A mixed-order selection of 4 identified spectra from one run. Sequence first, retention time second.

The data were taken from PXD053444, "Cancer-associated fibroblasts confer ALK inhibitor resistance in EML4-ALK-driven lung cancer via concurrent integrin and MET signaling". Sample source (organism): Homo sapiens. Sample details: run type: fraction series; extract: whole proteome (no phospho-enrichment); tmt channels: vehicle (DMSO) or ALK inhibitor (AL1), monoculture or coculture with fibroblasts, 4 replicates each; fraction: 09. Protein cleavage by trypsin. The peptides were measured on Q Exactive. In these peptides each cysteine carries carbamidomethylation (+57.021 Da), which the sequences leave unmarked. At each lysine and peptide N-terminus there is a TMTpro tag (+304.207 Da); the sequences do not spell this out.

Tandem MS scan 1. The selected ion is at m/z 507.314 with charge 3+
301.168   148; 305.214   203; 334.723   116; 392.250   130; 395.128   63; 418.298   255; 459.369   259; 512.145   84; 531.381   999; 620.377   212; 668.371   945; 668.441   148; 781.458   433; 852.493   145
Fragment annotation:
531.381,b2
668.371,y3
781.458,y4
418.298,b1
305.214,whole tag
668.441,b3
852.493,y5
334.723,b3++
Putative peptide: ILHALCGK
Assignment confidence: 0.99
Alternative assignments: none
Eluted at 50.5 min

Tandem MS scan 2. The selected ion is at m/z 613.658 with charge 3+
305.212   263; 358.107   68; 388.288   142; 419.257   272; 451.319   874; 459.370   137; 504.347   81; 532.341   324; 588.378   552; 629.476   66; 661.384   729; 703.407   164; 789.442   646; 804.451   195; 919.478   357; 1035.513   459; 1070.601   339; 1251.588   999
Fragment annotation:
1251.588,b8
451.319,y1
661.384,b3
789.442,b4
588.378,y2
1035.513,b6
919.478,y5
532.341,b2
419.257,b1
305.212,whole tag
804.451,y4
703.407,y3
504.347,a2
Putative peptide: NIEQMDTDHK
Assignment confidence: 0.99
Alternative assignments: none
Eluted at 38.3 min

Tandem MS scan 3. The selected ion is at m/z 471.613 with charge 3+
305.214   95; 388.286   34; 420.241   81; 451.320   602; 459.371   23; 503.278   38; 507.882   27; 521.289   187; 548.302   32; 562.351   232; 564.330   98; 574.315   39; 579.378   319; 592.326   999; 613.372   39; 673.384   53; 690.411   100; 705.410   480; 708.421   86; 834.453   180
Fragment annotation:
592.326,b3
451.320,y1
705.410,b4
579.378,y2
562.351,y2-NH3
521.289,b2
834.453,b5
690.411,y3-H2O
564.330,a3
305.214,whole tag
708.421,y3
420.241,b1
574.315,b3-H2O
503.278,b2-H2O
Putative peptide: DTALEQK
Assignment confidence: 0.99
Alternative assignments: none
Eluted at 38.6 min

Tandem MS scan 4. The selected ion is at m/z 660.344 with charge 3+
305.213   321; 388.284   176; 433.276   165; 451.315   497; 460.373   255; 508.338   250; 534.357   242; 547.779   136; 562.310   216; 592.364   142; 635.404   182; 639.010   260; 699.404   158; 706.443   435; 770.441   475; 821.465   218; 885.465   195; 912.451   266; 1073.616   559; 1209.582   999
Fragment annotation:
1209.582,b7
451.315,y1
770.441,y4
706.443,y4-CH4SO
305.213,whole tag
639.010,precursor-CH4SO+++
534.357,y2-CH4SO
821.465,y5-CH4SO
562.310,b2
885.465,y5
635.404,y3-CH4SO
433.276,b1
699.404,y3
547.779,b6++
Putative peptide: QERNFDDATM(ox)K
Assignment confidence: 0.99
Alternative assignments: none
Eluted at 38.3 min